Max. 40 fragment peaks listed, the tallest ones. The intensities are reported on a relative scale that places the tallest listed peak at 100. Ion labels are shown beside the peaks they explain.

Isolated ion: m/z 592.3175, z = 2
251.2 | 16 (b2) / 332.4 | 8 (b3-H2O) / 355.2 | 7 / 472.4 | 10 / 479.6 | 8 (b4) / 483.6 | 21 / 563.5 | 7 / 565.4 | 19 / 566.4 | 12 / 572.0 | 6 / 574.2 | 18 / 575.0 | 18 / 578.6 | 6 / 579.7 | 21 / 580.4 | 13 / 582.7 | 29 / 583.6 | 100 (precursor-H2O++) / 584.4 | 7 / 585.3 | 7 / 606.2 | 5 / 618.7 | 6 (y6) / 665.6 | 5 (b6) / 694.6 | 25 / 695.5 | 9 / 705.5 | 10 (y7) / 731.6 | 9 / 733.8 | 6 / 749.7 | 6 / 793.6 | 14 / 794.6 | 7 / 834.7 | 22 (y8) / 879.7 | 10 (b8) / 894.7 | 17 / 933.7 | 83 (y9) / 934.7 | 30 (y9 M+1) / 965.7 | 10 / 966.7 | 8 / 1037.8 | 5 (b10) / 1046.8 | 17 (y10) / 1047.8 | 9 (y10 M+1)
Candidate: HLVESVVDSAK
Confidence: firm
Formula: C51H86N14O18 | Calculated mass: 1182.6245 Da | Error: -3.4 ppm | Explained intensity: 51% | Bonds covered: 8 of 10 | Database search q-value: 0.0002 | From protein: Uncharacterized protein (SELMODRAFT_271490, D8SDK0) | Residues: 140-150 | Taxon: Selaginella moellendorffii | Neutral mass: 1182.620 Da

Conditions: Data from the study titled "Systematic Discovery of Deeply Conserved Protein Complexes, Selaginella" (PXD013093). The sample under study is from Selaginella moellendorffii. The sample: run type: fraction series; material: green tissue; extract: native protein extract, size exclusion chromatography; fraction: SEC fraction 05. Proteolytic enzyme: trypsin. Run on Orbitrap Fusion Lumos. MS2 resolution: low (0.5 m/z tolerance).